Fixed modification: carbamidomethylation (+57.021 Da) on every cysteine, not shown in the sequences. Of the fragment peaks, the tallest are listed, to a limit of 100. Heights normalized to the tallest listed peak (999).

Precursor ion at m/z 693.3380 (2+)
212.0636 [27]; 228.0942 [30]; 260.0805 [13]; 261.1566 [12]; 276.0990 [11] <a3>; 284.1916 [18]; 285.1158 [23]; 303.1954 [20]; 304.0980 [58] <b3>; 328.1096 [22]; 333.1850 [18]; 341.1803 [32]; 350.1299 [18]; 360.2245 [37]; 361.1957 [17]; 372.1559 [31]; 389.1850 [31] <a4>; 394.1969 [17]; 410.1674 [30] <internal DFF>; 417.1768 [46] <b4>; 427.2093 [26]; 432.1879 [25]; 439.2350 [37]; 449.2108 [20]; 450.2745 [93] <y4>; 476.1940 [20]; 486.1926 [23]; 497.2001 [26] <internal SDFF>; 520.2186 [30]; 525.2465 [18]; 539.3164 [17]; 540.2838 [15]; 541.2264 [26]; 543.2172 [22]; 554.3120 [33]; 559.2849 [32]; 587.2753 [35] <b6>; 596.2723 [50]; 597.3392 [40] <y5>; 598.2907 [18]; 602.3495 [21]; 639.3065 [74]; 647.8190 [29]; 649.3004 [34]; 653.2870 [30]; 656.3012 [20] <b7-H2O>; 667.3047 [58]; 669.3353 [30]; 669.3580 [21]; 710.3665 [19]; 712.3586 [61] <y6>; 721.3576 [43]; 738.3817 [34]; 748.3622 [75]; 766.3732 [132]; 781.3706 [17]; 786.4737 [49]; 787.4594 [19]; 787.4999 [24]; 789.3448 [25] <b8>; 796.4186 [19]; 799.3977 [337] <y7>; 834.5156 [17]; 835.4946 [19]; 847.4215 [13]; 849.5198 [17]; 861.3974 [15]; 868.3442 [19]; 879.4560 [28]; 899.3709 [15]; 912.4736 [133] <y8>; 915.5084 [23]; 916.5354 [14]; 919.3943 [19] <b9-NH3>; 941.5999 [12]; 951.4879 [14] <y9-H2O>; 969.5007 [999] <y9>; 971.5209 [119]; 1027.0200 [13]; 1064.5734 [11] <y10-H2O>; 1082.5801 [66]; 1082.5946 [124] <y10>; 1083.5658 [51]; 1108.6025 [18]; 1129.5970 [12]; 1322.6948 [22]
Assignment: N[Deamidated]GMIGLSDFFVGK [very high, 98%]
Mods: deamidation on N1 | Calculated monoisotopic mass: 1384.6697 Da | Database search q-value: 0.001 | From protein: Ropporin-1-like protein (Ropn1l, Q9EQ00) | Taxon: Mus musculus | Residues the ladder does not order: N1-M3, F10-K13

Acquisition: Sampled organism(s): Mus musculus. Experimental condition: material: sperm from caudal epididymis; time: 8 weeks old; multiplexed genotypes: Tmem232 knockout and wild type. The protease here was trypsin. Measured on timsTOF Pro. Peaks come from MaxQuant's processed lists, in which most multiply charged fragments are given as 1+.